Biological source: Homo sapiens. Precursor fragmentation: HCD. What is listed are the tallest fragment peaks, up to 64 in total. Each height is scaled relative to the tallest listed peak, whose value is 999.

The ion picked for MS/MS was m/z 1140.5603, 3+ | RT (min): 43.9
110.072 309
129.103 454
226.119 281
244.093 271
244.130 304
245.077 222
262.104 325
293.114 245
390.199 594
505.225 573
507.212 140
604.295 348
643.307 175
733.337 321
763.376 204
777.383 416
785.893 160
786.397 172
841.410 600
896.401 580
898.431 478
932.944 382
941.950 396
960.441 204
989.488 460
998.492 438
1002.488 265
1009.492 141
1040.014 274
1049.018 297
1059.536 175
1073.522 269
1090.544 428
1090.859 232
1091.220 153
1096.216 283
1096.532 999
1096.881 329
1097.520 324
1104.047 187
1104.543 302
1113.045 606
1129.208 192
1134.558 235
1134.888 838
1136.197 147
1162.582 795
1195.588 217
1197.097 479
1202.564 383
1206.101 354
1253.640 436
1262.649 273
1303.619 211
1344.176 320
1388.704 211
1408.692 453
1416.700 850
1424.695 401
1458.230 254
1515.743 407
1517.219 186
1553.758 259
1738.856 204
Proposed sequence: ATTEDRNTALETLHQNSITQVSIYEVDKQD (confident, 99%)
PTMs: none
Molecular formula: C143H231N41O56
Explained intensity: 79%
Backbone bonds with an ion: 20 of 29
From protein: Actin-related protein 2/3 complex subunit 1A (ARPC1A, Q92747)
Protein's organism: Homo sapiens
Peak identities:
ion	m/z
b13	1416.700
precursor-NH3+++	1134.888
b21++	1162.582
b20++	1113.045
b15++	841.410
y3	390.199
y7	896.401
y4	505.225
b22-H2O++	1197.097
b16++	898.431
b18-H2O++	989.488
b25++	1408.692
b18++	998.492
b23-H2O++	1253.640
b14++	777.383
b27++	1515.743
y12	1424.695
b17++	941.950
b11	1202.564
b17-H2O++	932.944
b22++	1206.101
y5	604.295
y2	262.104
y6	733.337
b24++	1344.176
H immonium	110.072
int DK	244.130
b20-NH3++	1104.543
b19++	1049.018
b19-H2O++	1040.014
b23++	1262.649
y2-H2O	244.093
b10	1073.522
y17++	1002.488
b14	1553.758
b26++	1458.230
int YE	293.114
precursor-H2O+++	1134.558
y2-NH3	245.077
y10	1195.588
a13	1388.704
b12	1303.619
y15	1738.856
b9	960.441
b20-H2O++	1104.047
b12-H2O++	643.307
y8	1009.492
int YEVD	507.212